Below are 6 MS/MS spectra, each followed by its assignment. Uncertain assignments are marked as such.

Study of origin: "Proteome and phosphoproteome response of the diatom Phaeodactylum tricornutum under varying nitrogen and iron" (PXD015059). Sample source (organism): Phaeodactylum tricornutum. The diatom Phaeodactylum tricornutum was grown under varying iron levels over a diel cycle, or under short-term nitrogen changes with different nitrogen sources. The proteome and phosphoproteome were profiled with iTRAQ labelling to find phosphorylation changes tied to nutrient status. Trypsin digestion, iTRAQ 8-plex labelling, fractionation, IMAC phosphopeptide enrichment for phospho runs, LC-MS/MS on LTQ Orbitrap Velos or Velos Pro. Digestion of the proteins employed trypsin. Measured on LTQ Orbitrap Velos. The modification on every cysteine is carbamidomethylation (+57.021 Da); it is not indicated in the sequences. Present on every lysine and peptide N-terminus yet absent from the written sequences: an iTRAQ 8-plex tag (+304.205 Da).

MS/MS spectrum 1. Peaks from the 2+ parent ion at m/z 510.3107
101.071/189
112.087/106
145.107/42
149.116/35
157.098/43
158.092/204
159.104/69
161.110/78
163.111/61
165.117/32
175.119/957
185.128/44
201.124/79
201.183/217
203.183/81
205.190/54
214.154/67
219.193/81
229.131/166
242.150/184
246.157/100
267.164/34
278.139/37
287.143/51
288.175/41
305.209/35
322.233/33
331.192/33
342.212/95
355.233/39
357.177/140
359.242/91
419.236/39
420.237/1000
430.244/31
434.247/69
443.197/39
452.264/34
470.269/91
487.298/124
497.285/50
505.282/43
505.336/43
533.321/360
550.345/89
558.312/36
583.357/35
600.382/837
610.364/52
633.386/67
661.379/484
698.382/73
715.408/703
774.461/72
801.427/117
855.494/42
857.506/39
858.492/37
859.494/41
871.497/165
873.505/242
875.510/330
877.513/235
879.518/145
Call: DLAGLAR
Confidence in the match: tentative, 50%
Lower-ranked matches: another sequence or form - tentative, 50%
Neutral mass: 1018.607 Da
Identified fragments:
y1	175.119
y2	246.157
y3	359.242
y5	487.298
y6	600.382
b1	420.237
b2	533.321
b4	661.379
b5	774.461
y1-NH3	158.092
y2-NH3	229.131
y3-NH3	342.212
y5-NH3	470.269
y6-NH3	583.357
a2	505.336
a4	633.386
internal-LA	185.128
internal-LAG	242.150
internal-LAGL	355.233
imm. R-NH3	112.087

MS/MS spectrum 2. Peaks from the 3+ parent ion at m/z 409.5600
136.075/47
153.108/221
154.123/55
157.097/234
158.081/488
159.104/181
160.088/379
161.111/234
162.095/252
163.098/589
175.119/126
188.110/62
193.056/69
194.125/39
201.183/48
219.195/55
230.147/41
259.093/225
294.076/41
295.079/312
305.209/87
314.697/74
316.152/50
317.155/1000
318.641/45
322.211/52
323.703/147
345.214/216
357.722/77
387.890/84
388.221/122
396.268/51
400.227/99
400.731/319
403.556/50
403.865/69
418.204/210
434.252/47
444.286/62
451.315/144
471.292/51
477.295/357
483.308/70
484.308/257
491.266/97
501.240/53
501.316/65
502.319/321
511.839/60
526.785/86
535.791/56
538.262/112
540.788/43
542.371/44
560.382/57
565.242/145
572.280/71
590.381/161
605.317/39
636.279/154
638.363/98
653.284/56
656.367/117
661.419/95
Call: unknown
Neutral mass: 1225.658 Da

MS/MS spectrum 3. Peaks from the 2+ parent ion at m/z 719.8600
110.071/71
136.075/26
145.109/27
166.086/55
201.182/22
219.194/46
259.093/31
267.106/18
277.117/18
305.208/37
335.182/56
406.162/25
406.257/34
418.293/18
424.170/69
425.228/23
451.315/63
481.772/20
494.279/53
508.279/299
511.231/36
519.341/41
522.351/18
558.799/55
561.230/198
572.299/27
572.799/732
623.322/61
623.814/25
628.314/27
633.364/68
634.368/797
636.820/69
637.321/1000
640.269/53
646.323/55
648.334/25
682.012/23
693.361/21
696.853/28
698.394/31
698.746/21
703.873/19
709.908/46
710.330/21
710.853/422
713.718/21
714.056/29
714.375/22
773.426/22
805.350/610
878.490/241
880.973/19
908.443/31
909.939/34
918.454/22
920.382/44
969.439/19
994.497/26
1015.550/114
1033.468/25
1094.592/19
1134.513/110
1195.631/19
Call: TLDPFHEEF
Confidence in the match: confident, 99%
PTMs: only the fixed ones; Explained intensity: 78%; Neutral mass: 1437.705 Da
Identified fragments:
y1	166.086
y3	424.170
y4	561.230
y6	805.350
y7	920.382
y8	1033.468
b1	406.257
b2	519.341
b3	634.368
b5	878.490
b6	1015.550
b6++	508.279
b7++	572.799
b8++	637.321
y2-H2O	277.117
y3-H2O	406.162
b8-H2O++	628.314
prec-H2O++	710.853
internal-EE	259.093
internal-HE	267.106
internal-PFHE	511.231
internal-PFHEE	640.269
imm. H	110.071

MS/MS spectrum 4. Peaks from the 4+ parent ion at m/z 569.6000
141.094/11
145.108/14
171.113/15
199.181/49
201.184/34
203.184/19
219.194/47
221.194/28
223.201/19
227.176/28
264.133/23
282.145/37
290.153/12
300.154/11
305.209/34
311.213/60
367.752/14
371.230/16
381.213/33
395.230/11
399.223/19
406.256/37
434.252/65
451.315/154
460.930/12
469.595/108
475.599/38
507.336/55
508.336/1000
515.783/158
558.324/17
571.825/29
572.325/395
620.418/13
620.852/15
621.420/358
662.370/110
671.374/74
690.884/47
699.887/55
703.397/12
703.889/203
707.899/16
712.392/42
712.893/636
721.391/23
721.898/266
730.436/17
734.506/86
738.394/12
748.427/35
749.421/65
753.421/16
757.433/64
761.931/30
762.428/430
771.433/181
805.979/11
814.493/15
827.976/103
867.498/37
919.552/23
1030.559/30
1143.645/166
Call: TPNLHYLPTTVLLGK
Confidence in the match: confident, 99%
PTMs: only the fixed ones; Explained intensity: 79%; Neutral mass: 2274.371 Da
Identified fragments:
y1	451.315
y2	508.336
y3	621.420
y3++	311.213
y4	734.506
y4++	367.752
b1	406.256
b4	730.436
b5	867.498
b5++	434.252
b6	1030.559
b6++	515.783
b7	1143.645
b7++	572.325
b8++	620.852
b9++	671.374
b10++	721.898
b11++	771.433
b12++	827.976
b9-H2O++	662.370
b10-H2O++	712.893
b11-H2O++	762.428
internal-LG	171.113
internal-LL-CO	199.181
internal-LL	227.176
internal-PTT-H2O	282.145
internal-PTT	300.154
internal-PTTV	399.223
internal-PNLHYL	738.394
tag ion	305.209

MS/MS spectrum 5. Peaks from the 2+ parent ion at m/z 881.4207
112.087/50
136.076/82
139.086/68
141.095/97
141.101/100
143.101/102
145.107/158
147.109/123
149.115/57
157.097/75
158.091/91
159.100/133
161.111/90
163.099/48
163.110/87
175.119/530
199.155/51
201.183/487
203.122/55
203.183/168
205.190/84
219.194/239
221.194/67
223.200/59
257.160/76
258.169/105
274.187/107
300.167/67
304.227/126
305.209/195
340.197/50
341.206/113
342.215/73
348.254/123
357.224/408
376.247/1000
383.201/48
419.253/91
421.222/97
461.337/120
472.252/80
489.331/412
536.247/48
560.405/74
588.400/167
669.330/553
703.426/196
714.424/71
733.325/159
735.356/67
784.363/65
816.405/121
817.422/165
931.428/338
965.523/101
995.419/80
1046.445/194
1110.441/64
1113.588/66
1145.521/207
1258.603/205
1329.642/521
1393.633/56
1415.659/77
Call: ALVDFDGGM(ox)DM(ox)VR
Confidence in the match: confident, 99%
PTMs: oxidation on M9 and oxidation on M11; Explained intensity: 42%; Neutral mass: 1760.827 Da
Identified fragments:
y1	175.119
y2	274.187
y3	421.222
y4	536.247
b1	376.247
b2	489.331
b3	588.400
b4	703.426
b6	965.523
y1-NH3	158.091
y2-NH3	257.160
y3-CH4SO	357.224
y4-CH4SO	472.252
y7-CH4SO	733.325
y9-CH4SO	995.419
y10-CH4SO	1110.441
a1	348.254
a2	461.337
a3	560.405
imm. R-NH3	112.087
tag ion	305.209

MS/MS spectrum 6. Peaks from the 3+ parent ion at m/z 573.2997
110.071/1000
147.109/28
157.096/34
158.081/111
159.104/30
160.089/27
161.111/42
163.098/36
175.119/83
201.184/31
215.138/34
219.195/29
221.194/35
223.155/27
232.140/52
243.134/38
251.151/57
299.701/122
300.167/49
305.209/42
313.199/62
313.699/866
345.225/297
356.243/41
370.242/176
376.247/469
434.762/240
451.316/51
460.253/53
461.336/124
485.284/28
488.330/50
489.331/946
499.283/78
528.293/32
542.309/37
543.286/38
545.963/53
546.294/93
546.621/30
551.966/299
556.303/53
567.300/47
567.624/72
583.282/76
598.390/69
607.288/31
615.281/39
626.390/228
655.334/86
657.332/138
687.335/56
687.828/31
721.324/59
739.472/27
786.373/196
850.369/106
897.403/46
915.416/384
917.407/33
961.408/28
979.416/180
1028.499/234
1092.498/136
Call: ALHLEENM(ox)DIGR
Confidence in the match: confident, 99%
PTMs: oxidation on M8; Explained intensity: 85%; Neutral mass: 1716.877 Da
Identified fragments:
y1	175.119
y2	232.140
y3	345.225
y4	460.253
y5	607.288
y6	721.324
y7	850.369
y8	979.416
y9	1092.498
y10++	615.281
b1	376.247
b2	489.331
b3	626.390
b3++	313.699
b4	739.472
b4++	370.242
b5++	434.762
b6++	499.283
b7++	556.303
b9++	687.335
y5-CH4SO	543.286
y6-CH4SO	657.332
y7-CH4SO	786.373
y8-CH4SO	915.416
y8-H2O	961.408
y9-CH4SO	1028.499
y10-CH4SO++	583.282
a2	461.336
a3	598.390
prec-CH4SO+++	551.966
prec-H2O+++	567.300
prec-NH3+++	567.624
internal-LE-CO	215.138
internal-LH-CO	223.155
internal-LE	243.134
internal-LH	251.151
imm. H	110.071
tag ion	305.209